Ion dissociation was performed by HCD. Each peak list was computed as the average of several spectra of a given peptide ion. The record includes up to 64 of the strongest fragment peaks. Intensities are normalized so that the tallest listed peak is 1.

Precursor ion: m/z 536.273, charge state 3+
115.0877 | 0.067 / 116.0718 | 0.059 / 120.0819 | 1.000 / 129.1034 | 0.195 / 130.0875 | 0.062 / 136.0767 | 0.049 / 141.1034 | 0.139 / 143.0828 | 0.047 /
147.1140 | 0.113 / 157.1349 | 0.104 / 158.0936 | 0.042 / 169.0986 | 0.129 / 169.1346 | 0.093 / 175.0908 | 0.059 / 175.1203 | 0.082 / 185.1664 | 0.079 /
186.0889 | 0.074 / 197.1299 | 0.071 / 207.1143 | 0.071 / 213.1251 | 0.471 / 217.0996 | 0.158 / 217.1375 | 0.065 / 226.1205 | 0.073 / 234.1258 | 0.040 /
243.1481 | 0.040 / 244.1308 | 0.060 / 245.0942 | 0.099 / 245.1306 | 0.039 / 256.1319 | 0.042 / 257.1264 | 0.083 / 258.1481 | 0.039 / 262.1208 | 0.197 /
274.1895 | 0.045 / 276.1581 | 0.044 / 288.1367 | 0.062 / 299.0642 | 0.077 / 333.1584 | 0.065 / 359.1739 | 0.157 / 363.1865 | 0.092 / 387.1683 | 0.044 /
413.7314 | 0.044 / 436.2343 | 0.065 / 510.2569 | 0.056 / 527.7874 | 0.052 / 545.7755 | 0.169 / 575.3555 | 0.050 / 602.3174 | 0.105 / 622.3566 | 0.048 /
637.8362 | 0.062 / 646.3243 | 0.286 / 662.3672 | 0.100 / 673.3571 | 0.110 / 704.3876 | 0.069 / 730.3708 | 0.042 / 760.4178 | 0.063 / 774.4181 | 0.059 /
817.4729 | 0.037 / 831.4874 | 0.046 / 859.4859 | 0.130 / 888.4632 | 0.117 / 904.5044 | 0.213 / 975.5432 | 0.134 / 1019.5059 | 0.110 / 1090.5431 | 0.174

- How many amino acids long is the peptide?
  Length: 14 residues.

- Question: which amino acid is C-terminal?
  Lysine, symbol K.

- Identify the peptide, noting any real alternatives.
  FNAAIAMNKPWSEK
P(correct): 0.99

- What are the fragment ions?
  115.09 → int(AA-CO)
120.08 → imm(F)
129.10 → y1-H2O
130.09 → y1-NH3
143.08 → int(AA)
147.11 → y1
158.09 → int(NA-CO)
186.09 → int(NA)
234.13 → a2
243.15 → int(NK)
245.09 → b2-NH3
257.13 → int(NAA)
258.15 → y2-H2O
262.12 → b2
276.16 → y2
333.16 → b3
363.19 → y3
387.17 → b4-NH3
510.26 → y8 2+
545.78 → y9 2+
602.32 → y10 2+
637.84 → y11 2+
646.32 → y5
673.36 → y12 2+
730.37 → y13 2+
774.42 → y6
888.46 → y7
1019.51 → y8
1090.54 → y9

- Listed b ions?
  b2 and b3.

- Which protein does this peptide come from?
  RNA polymerase sigma factor RpoD (rpoD, P00579), residues 316 to 329.